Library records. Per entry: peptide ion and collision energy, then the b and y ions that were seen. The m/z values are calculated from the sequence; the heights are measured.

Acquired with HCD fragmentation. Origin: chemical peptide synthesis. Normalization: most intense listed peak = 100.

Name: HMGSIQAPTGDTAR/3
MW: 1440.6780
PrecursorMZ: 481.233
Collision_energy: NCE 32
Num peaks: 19
175.1190 15 y1
246.1561 2 y2
263.6258 4 b5 2+
269.1067 19 b2
326.1281 5 b3
327.6550 10 b6 2+
347.2037 26 y3
359.1799 57 y7 2+
363.1736 4 b7 2+
394.6985 3 y8 2+
413.1602 31 b4
462.2307 6 y4
519.2521 39 y5
526.2442 47 b5
620.2998 58 y6
654.3028 46 b6
717.3526 100 y7
725.3399 20 b7
788.3897 23 y8

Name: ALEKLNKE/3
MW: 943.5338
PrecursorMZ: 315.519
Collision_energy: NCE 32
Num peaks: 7
148.0604 57 y1
185.1284 12 b2
276.1554 100 y2
390.1983 66 y3
503.2824 59 y4
631.3774 49 y5
760.4199 14 y6

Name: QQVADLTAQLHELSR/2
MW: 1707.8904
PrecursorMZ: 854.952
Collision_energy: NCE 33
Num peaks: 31
175.1190 15 y1
257.1244 59 b2
262.1510 18 y2
356.1928 23 b3
375.2350 30 y3
427.2299 4 b4
441.7432 1 y7 2+
477.2618 5 y8 2+
504.2776 34 y4
527.7856 10 y9 2+
542.2569 5 b5
584.3276 16 y10 2+
641.3365 62 y5
641.8411 10 y11 2+
655.3409 4 b6
677.3597 14 y12 2+
726.8939 14 y13 2+
754.4206 41 y6
756.3887 1 b7
790.9232 3 y14 2+
827.4258 1 b8
882.4792 41 y7
953.5163 71 y8
955.4843 1 b9
1054.5640 100 y9
1068.5684 1 b10
1167.6481 60 y10
1282.6750 63 y11
1334.6699 1 b12
1353.7122 90 y12
1452.7805 62 y13

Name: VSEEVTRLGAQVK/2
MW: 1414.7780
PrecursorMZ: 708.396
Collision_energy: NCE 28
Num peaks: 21
147.1128 67 y1
187.1077 20 b2
246.1812 49 y2
401.2087 19 b7 2+
445.1929 20 b4
502.2984 15 y5
544.2613 14 b5
550.8248 37 y10 2+
585.8093 53 b11 2+
615.3461 38 y11 2+
635.3435 24 b12 2+
658.8621 100 y12 2+
771.4835 19 y7
801.4101 23 b7
872.5312 52 y8
914.4942 25 b8
1042.5527 33 b10
1100.6422 24 y10
1170.6113 100 b11
1229.6848 19 y11
1269.6797 70 b12

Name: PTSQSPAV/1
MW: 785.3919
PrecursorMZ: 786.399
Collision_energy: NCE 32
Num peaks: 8
199.1077 30 b2
286.1397 17 b3
286.1761 100 y3
373.2082 42 y4
414.1983 45 b4
501.2303 97 b5
598.2831 7 b6
669.3203 18 b7

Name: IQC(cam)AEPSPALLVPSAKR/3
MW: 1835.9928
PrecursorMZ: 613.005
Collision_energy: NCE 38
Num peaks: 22
175.1190 17 y1
242.1499 17 b2
279.6715 10 y5 2+
303.2139 2 y2
374.2510 2 y3
402.1806 7 b3
461.2831 8 y4
473.2177 2 b4
526.3348 6 y10 2+
558.3358 100 y5
602.2603 9 b5
618.3771 2 y12 2+
657.4042 33 y6
770.4883 34 y7
786.3451 5 b7
883.5724 15 y8
954.4349 9 b9
954.6095 6 y9
1051.6622 16 y10
1067.5190 2 b10
1138.6942 3 y11
1235.7471 14 y12